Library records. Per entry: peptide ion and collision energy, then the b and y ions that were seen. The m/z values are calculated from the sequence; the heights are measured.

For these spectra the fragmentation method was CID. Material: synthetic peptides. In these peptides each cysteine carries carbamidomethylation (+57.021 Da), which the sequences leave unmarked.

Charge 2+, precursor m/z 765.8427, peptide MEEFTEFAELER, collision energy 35
261.090 234 b(2)
304.162 175 y(2)
390.133 345 b(3)
417.246 450 y(3)
447.222 3 y(7)^2+
537.201 281 b(4)
546.288 742 y(4)
617.325 748 y(5)
635.801 176 y(10)^2+
638.249 170 b(5)
700.322 91 y(11)^2+
764.394 1 y(6)
893.436 779 y(7)
914.360 232 b(7)
985.397 362 b(8)
994.484 999 y(8)
1114.440 260 b(9)
1141.552 572 y(9)
1227.524 180 b(10)
1270.595 638 y(10)
1356.566 159 b(11)
1399.638 34 y(11)

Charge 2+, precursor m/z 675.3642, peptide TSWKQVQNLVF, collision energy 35
265.155 23 y(2)
316.164 1 b(5)^2+
375.166 4 b(3)
378.239 13 y(3)
486.749 47 b(8)^2+
492.282 10 y(4)
503.261 21 b(4)
543.291 608 b(9)^2+
581.324 14 y(9)^2+
592.825 999 b(10)^2+
620.340 19 y(5)
631.320 15 b(5)
719.409 3 y(6)
730.388 36 b(6)
847.467 6 y(7)
858.447 33 b(7)
972.490 25 b(8)
975.562 3 y(8)
1085.574 68 b(9)
1161.641 2 y(9)
1184.642 14 b(10)
1248.674 1 y(10)

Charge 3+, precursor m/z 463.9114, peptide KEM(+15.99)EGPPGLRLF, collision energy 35
166.086 162 y(1)
203.094 4 b(3)^2+
218.139 5 y(3)^2+
258.145 17 b(2)
274.681 6 y(4)^2+
279.170 58 y(2)
296.126 96 b(5)^2+
303.192 10 y(5)^2+
344.652 445 b(6)^2+
351.719 174 y(6)^2+
393.179 108 b(7)^2+
400.245 444 y(7)^2+
405.180 105 b(3)
421.689 101 b(8)^2+
428.756 89 y(8)^2+
435.271 182 y(3)
478.231 20 b(9)^2+
493.277 42 y(9)^2+
534.223 59 b(4)
548.355 119 y(4)
556.282 163 b(10)^2+
591.244 564 b(5)
605.377 253 y(5)
612.824 327 b(11)^2+
631.316 31 y(11)^2+
688.297 82 b(6)
702.430 999 y(6)
799.482 30 y(7)
842.371 8 b(8)
1111.556 2 b(10)

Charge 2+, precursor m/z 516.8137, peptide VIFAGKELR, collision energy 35
175.119 26 y(1)
213.160 103 b(2)
273.174 5 y(4)^2+
288.203 269 y(2)
301.685 33 y(5)^2+
337.203 52 y(6)^2+
360.228 89 b(3)
373.216 3 b(7)^2+
410.737 999 y(7)^2+
417.246 61 y(3)
431.265 33 b(4)
467.279 193 y(8)^2+
488.287 41 b(5)
545.341 43 y(4)
602.362 307 y(5)
616.382 21 b(6)
673.399 248 y(6)
745.424 187 b(7)
820.468 509 y(7)
858.508 15 b(8)
933.552 7 y(8)

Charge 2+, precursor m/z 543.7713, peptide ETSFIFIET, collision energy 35
231.098 174 b(2)
249.108 127 y(2)
318.130 23 b(3)
362.192 624 y(3)
465.198 136 b(4)
509.261 999 y(4)
578.282 765 b(5)
622.345 93 y(5)
725.350 791 b(6)
769.413 15 y(6)
838.435 434 b(7)
856.445 12 y(7)
957.493 4 y(8)
967.477 368 b(8)

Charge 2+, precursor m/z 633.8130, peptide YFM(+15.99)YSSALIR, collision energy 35
280.182 1 y(5)^2+
288.203 84 y(2)
311.139 177 b(2)
401.287 110 y(3)
405.229 6 y(7)^2+
458.174 437 b(3)
472.324 160 y(4)
478.747 420 y(8)^2+
552.281 277 y(9)^2+
559.356 326 y(5)
621.238 177 b(4)
646.388 517 y(6)
708.270 126 b(5)
795.302 40 b(6)
809.452 999 y(7)
866.339 50 b(7)
956.487 875 y(8)
979.423 80 b(8)
1092.507 94 b(9)
1103.555 23 y(9)

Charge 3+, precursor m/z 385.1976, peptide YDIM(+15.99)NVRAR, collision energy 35
175.119 7 y(1)
201.632 6 y(3)^2+
246.156 3 y(2)
251.166 97 y(4)^2+
279.098 182 b(2)
308.188 41 y(5)^2+
381.706 1 y(6)^2+
392.182 4 b(3)
402.257 1 y(3)
438.248 999 y(7)^2+
454.718 3 b(7)^2+
495.761 741 y(8)^2+
501.326 22 y(4)
539.217 5 b(4)
615.369 1 y(5)
653.260 2 b(5)

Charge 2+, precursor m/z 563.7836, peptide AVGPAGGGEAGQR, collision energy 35
171.113 6 b(2)
175.119 5 y(1)
228.134 7 b(3)
303.178 7 y(2)
309.154 1 y(6)^2+
325.187 4 b(4)
337.664 1 y(7)^2+
360.199 26 y(3)
396.224 37 b(5)
401.694 5 y(9)^2+
431.236 45 y(4)
450.220 307 y(10)^2+
453.246 37 b(6)
478.731 999 y(11)^2+
510.267 18 b(7)
528.265 30 y(12)^2+
560.279 1 y(5)
567.289 1 b(8)
617.300 42 y(6)
674.322 89 y(7)
696.331 17 b(9)
731.343 129 y(8)
767.368 13 b(10)
802.380 29 y(9)
824.390 3 b(11)
899.433 30 y(10)
952.448 10 b(12)
956.454 66 y(11)

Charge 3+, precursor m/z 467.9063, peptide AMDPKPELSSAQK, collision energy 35
138.089 1 y(2)^2+
147.113 1 y(1)
203.085 79 b(2)
217.124 1 y(4)^2+
260.640 5 y(5)^2+
272.133 1 b(5)^2+
275.171 1 y(2)
317.182 6 y(6)^2+
318.112 58 b(3)
346.208 4 y(3)
385.181 4 b(7)^2+
415.165 2 b(4)
430.230 5 y(8)^2+
433.241 12 y(4)
441.723 17 b(8)^2+
485.239 8 b(9)^2+
494.277 12 y(9)^2+
520.273 23 y(5)
528.755 1 b(10)^2+
542.803 316 y(10)^2+
543.260 214 b(5)
564.274 1 b(11)^2+
600.317 999 y(11)^2+
628.303 3 b(12)^2+
633.357 5 y(6)
640.312 1 b(6)
665.837 45 y(12)^2+
762.399 1 y(7)
769.355 6 b(7)
859.452 12 y(8)
882.439 3 b(8)
969.471 1 b(9)
1056.503 1 b(10)